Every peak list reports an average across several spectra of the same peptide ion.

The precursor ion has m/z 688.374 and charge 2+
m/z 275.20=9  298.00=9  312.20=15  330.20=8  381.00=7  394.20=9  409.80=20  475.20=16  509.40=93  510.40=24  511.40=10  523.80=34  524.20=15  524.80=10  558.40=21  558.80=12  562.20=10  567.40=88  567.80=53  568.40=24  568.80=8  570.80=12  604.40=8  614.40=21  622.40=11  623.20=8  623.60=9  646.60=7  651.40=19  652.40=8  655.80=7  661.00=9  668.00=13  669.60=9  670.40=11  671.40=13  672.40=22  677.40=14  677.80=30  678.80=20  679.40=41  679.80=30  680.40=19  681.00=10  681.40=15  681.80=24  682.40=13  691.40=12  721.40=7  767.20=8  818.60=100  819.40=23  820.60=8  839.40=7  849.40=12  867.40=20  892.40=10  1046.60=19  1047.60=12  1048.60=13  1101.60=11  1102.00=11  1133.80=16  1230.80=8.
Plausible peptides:
1. IESPMPVIPHQK - high
PTMs: none
Elemental formula: C62H102N16O17S
Theoretical neutral mass: 1374.7330 Da
Share of listed intensity explained: 49%
Bond coverage: 7 of 11
Order not shown by the fragments: I1-E2, P4-M5, P9-H10, Q11-K12
Matched peaks: y2 (275.20), b3-H2O (312.20), b3 (330.20), y7^2 (409.80), y4 (509.40), y4 iso1 (510.40), y9^2 (523.80), b5 (558.40), y10^2 (567.40), y5-H2O (604.40), y5 (622.40), p-H2O^2 (679.40), y6 (721.40), y7 (818.60), y7 iso1 (819.40), b8 (867.40), y9 (1046.60), y9 iso1 (1047.60), b10 (1101.60), y10 (1133.80)

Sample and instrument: Species: Danio rerio. Fragment ions were generated by CID. MS2 resolution: low (0.5 m/z tolerance).